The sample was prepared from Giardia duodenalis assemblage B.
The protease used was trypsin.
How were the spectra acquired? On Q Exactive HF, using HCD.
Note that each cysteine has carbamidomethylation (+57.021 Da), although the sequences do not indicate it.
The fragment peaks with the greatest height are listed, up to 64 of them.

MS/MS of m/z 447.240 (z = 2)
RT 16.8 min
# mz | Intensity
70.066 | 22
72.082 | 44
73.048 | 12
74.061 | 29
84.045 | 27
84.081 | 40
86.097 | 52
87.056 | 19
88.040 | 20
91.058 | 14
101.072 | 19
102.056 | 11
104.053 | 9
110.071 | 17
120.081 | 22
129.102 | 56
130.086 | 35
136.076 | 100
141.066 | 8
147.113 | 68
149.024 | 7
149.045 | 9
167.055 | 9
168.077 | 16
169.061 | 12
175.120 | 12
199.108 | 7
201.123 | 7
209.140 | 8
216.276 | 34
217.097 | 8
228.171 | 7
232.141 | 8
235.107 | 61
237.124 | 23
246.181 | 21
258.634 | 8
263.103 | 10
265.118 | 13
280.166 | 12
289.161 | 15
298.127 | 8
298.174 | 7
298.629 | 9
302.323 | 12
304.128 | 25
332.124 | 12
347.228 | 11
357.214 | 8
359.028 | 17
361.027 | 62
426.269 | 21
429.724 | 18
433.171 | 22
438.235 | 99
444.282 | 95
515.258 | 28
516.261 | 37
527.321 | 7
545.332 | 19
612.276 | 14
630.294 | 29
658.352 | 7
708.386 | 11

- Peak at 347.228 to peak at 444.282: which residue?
  Gap 97.054: proline (P), residue mass 97.053.

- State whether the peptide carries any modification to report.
  Nope.

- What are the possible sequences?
  QGYTPTVK - 0.99

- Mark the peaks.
  70.07: immonium P
72.08: immonium V
74.06: immonium T
84.05: immonium Q-NH3
84.08: immonium K-NH3
101.07: a1
129.10: y1-H2O
130.09: y1-NH3
136.08: immonium Y
147.11: y1
168.08: b2-H2O
169.06: b2-NH3
199.11: internal-TP
201.12: internal-TV
228.17: y2-H2O
237.12: internal-YT-CO
246.18: y2
265.12: internal-YT
280.17: internal-PTV-H2O
298.17: internal-PTV
332.12: b3-NH3
347.23: y3
426.27: y4-H2O
433.17: b4-NH3
438.24: prec-H2O++
444.28: y4
527.32: y5-H2O
545.33: y5
708.39: y6

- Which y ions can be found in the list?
  y1, y2, y3, y4, y5 and y6.